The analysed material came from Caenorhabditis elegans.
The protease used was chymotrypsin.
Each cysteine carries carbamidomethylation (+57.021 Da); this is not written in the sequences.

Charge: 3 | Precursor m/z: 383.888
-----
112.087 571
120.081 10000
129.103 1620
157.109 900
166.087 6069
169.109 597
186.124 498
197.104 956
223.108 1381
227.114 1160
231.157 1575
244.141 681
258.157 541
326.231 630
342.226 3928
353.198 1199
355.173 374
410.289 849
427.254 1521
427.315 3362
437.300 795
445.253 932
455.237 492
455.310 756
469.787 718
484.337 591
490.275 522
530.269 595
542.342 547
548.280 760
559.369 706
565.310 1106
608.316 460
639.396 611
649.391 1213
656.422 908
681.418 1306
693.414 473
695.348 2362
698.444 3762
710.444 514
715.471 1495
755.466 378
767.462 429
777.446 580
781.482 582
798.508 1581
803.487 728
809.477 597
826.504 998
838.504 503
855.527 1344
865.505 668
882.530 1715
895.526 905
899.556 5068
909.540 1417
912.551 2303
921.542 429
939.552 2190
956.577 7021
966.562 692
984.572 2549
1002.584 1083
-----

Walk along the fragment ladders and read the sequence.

The neutral mass of the precursor (m/z 383.888, 3+) is 1148.642 Da.

Start at 19.018 (water plus a proton) and follow the y series from the C-terminus:
y1 166.087: +147.069 = F
y2 223.108: +57.021 = G
y ion 608.316: +385.208 = a gap (residues unknown)
y ion 695.348: +87.032 = S
Interval from the last y ion to the full peptide (MH+): 454.30 = a gap (residues unknown)

The b-ion series, read from the N-terminus, with a start of 1.007 (one proton):
b ion 342.226: +341.219 = a gap (residues unknown)
b ion 455.310: +113.084 = L/I
b ion 542.342: +87.032 = S
b ion 698.444: +156.102 = R
b ion 826.504: +128.060 = Q
b ion 984.572: +158.068 = a gap that could be A + S, or G + T
From the end of the b ladder to the whole peptide (MH+, less water): 147.07 = F

Across the two ladders, b 826.504 to the complement of y 223.108: 101.04 = T

Reading, N- to C-terminus: [gap 341.219]LSRQTGF (unresolved stretches are given as masses). L stands for leucine or isoleucine, which have the same mass.

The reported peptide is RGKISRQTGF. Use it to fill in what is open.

The gap of 341.219 is RGK, calculated 341.218.
Its calculated mass is 1148.641 Da, and the precursor gives 1148.642.

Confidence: secure, 99%
Peak labels: R-NH3 immonium (112.087); F immonium (120.081); y1 (166.087); int. GK (186.124); b2-NH3 (197.104); y2 (223.108); int. SR (244.141); b3 (342.226); a4 (427.315); b4-H2O (437.300); b4 (455.310); b5 (542.342); y5 (608.316); b6-NH3 (681.418); y6 (695.348); b6 (698.444); a7 (798.508); b7-NH3 (809.477); b7 (826.504); b8-H2O (909.540); a9 (956.577); b9-H2O (966.562); b9 (984.572)